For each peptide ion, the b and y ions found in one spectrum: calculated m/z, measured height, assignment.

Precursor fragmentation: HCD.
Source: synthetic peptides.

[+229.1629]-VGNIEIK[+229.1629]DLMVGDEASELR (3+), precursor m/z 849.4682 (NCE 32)
175.1190 41 y1
288.2030 59 y2
329.2386 24 b1
386.2601 6 b2
500.3030 9 b3
575.3148 16 y5
606.8895 27 b7^2+
613.3871 8 b4
664.4030 100 b8^2+
704.3574 44 y6
720.9449 30 b9^2+
742.4297 21 b5
786.4652 48 b10^2+
835.9994 33 b11^2+
846.4454 9 y13^2+
855.5137 6 b6
864.5101 8 b12^2+
876.4058 21 y8
902.9874 16 y14^2+
922.0236 55 b13^2+
967.5087 4 y15^2+
975.4742 13 y9
986.5449 26 b14^2+
1022.0635 10 b15^2+
1065.5795 7 b16^2+
1106.5146 5 y10
1109.5830 22 y18^2+
1130.1008 28 b17^2+
1186.6428 10 b18^2+
1219.5988 19 y11

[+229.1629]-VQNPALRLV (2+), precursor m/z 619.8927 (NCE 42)
118.0863 1 y1
231.1703 12 y2
329.2386 36 b1
387.2714 7 y3
457.2972 38 b2
500.3555 5 y4
504.8112 27 b7^2+
561.3533 3 b8^2+
571.3401 100 b3
668.4454 27 y6
739.4300 35 b5
782.4883 12 y7
852.5141 11 b6
910.5469 26 y8

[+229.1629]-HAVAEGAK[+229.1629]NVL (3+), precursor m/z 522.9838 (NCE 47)
132.1019 3 y1
184.1182 12 b1^2+
219.6367 13 b2^2+
231.1703 8 y2
269.1710 13 b3^2+
304.6895 7 b4^2+
367.2291 78 b1
369.2108 2 b5^2+
397.7216 3 b6^2+
438.2662 100 b2
537.3347 36 b3
608.3718 15 b4
611.8691 3 b8^2+
668.8905 2 b9^2+
702.4711 3 y4
737.4144 4 b5
794.4358 3 b6
830.5297 3 y6

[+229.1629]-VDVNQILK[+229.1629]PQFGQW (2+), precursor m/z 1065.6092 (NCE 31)
329.2386 21 b1
333.1557 7 y2
444.2656 52 b2
537.2456 8 y4
543.3340 19 b3
657.3769 16 b4
684.9344 100 b8^2+
733.4608 4 b9^2+
762.3569 70 y6
785.4355 30 b5
797.4901 35 b10^2+
871.0243 41 b11^2+
898.5195 37 b6
899.5350 36 b12^2+
963.5643 56 b13^2+
1011.6036 35 b7
1119.6149 28 y7
1232.6989 20 y8
1345.7830 8 y9
1368.8615 53 b8
1473.8416 4 y10
1587.8845 8 y11
1686.9529 4 y12
1801.9799 3 y13

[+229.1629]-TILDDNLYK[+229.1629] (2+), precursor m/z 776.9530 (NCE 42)
376.2757 100 y1
444.3019 42 b2
539.3391 34 y2
557.3860 11 b3
652.4232 10 y3
672.4130 24 b4
766.4661 16 y4
787.4399 33 b5
881.4930 8 y5
901.4828 22 b6
996.5200 6 y6
1014.5669 6 b7
1109.6040 2 y7

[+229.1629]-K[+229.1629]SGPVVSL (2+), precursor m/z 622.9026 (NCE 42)
132.1019 7 y1
219.1339 17 y2
318.2024 1 y3
414.7708 36 b4^2+
464.3050 100 b5^2+
513.8392 24 b6^2+
557.3552 6 b7^2+
587.4281 6 b1
674.4601 2 b2
731.4816 6 b3
828.5344 1 b4
927.6028 5 b5
1026.6711 1 b6

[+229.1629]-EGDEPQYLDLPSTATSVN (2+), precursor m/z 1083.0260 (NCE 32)
133.0608 16 y1
232.1292 16 y2
359.2128 7 b1
416.2343 3 b2
420.2089 10 y4
531.2612 55 b3
592.2937 4 y6
660.3038 95 b4
757.3566 4 b5
776.3785 52 y8
885.4152 64 b6
889.4625 5 y9
1048.4785 44 b7
1161.5625 31 b8
1276.5895 100 b9
1389.6736 91 b10
1573.7583 2 b12

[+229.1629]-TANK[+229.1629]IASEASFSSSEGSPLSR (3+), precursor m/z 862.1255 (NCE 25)
175.1190 24 y1
262.1510 7 y2
331.2179 13 b1
402.2550 6 b2
437.2816 25 b4^2+
472.2878 31 y4
493.8236 56 b5^2+
516.2979 4 b3
529.3422 61 b6^2+
559.3198 9 y5
572.8582 31 b7^2+
616.3413 58 y6
637.3795 100 b8^2+
672.8980 100 b9^2+
716.4140 91 b10^2+
745.3839 14 y7
789.9482 65 b11^2+
832.4159 30 y8
833.4642 70 b12^2+
876.9803 27 b13^2+
919.4479 38 y9
920.4963 30 b14^2+
985.0176 58 b15^2+
1006.4800 51 y10
1057.0443 49 b17^2+
1092.0607 11 y19^2+
1127.5792 14 y20^2+
1153.5483 27 y11
1162.1127 11 b19^2+
1240.5804 31 y12
1311.6176 24 y13
1440.6602 7 y14
1527.6921 14 y15
1598.7292 6 y16

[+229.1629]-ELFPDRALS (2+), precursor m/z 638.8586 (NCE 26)
219.1339 8 y2
359.2128 40 b1
446.2722 71 y4
472.2969 30 b2
494.2767 45 b6^2+
529.7952 15 b7^2+
586.3373 100 b8^2+
619.3653 67 b3
658.3519 39 y6
805.4203 34 y7
831.4450 84 b5
918.5043 43 y8

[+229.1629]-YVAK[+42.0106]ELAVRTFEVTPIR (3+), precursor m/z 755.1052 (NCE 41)
175.1190 100 y1
367.2259 14 b4^2+
385.2558 19 y3
393.2336 63 b1
431.7472 13 b5^2+
492.3019 36 b2
563.3391 30 b3
585.3719 37 y5
701.4142 30 y12^2+
701.9164 19 b10^2+
714.4145 23 y6
733.4446 39 b4
839.9719 74 b12^2+
861.4828 26 y7
862.4872 67 b5
889.5061 25 b13^2+
940.0300 26 b14^2+
962.5306 36 y8
975.5712 24 b6
1045.0984 17 b16^2+
1046.6084 22 b7

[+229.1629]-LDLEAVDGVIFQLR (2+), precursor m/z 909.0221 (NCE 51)
175.1190 41 y1
288.2030 7 y2
343.2543 23 b1
416.2616 4 y3
458.2812 100 b2
563.3300 3 y4
571.3653 23 b3
676.4141 2 y5
700.4079 50 b4
771.4450 29 b5
832.5040 10 y7
870.5134 4 b6
985.5403 10 b7
1042.5618 7 b8

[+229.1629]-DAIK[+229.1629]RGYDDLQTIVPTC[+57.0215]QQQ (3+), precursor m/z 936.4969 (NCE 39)
147.0764 19 y1
275.1350 7 y2
345.1971 18 b1
403.1936 1 y3
416.2343 6 b2
521.8423 6 b5^2+
529.3184 4 b3
563.2242 2 y4
631.8847 3 b7^2+
689.3982 48 b8^2+
746.9116 100 b9^2+
761.3246 9 y6
803.4537 17 b10^2+
867.4830 61 b11^2+
918.0068 43 b12^2+
974.5488 22 b13^2+
1024.0830 12 b14^2+
1377.7891 2 b8
1492.8160 4 b9